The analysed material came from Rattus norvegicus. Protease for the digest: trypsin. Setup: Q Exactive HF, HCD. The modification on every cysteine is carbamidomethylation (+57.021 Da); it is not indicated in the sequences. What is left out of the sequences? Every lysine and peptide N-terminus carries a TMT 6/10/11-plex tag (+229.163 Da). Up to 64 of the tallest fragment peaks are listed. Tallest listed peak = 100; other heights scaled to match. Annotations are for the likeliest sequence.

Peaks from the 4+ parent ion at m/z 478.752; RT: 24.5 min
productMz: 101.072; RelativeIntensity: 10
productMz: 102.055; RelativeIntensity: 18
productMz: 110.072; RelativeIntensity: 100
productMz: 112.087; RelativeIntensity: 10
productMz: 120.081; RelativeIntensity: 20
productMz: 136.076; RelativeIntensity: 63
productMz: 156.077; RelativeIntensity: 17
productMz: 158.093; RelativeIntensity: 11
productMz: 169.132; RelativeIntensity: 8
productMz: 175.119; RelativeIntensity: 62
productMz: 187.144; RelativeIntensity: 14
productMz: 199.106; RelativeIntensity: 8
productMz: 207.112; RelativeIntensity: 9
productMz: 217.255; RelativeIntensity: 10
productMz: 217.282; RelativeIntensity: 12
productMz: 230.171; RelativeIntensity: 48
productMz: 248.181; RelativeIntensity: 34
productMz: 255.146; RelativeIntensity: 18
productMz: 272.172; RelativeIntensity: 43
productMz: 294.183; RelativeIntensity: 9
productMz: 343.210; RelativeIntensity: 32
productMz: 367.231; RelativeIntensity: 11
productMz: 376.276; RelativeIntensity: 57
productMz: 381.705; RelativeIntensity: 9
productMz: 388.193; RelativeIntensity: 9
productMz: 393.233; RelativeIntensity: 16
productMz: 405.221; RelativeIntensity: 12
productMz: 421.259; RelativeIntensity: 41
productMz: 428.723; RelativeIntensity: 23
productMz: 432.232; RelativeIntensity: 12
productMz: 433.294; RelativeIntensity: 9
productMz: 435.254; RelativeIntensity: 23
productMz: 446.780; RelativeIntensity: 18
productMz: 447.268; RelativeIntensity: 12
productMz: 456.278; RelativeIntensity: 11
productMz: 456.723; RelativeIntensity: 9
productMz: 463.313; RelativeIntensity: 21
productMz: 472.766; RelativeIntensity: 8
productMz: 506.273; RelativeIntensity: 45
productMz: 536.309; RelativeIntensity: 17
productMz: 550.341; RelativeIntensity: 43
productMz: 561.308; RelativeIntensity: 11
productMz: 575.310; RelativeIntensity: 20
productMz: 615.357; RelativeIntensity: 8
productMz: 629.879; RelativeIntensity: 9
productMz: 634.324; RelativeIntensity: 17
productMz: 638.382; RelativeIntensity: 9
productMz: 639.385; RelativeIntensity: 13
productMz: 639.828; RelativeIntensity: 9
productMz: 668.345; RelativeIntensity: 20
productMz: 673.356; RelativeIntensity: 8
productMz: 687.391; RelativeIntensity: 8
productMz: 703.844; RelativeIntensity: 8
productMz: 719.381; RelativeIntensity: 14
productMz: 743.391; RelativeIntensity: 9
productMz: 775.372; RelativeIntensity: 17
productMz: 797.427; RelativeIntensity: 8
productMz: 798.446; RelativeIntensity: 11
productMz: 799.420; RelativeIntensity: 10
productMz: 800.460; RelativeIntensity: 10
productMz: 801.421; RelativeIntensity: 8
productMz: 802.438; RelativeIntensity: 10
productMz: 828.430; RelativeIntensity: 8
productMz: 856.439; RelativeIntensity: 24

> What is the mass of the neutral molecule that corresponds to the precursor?
Take the m/z, subtract 1.00728, multiply what remains by 4, and you get 1910.979 Da.

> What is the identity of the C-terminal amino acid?
R = arginine.

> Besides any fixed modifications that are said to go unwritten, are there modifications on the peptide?
The answer is no.

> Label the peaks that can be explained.
175.119 = y1, 272.172 = y2, 343.210 = y3, 506.273 = y4, 432.232 = b2, 719.381 = b5, 856.439 = b6, 428.723 = b6²⁺, 575.310 = b9²⁺, 639.828 = b10²⁺, 668.345 = b11²⁺, 158.093 = y1-NH3, 255.146 = y2-NH3, 294.183 = internal PPV, 102.055 = imm. E, 110.072 = imm. H, 112.087 = imm. R-NH3, 136.076 = imm. Y, 230.171 = cleaved tag

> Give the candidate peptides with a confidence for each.
SDISSHPPVEGAYAPR (prob. 0.99)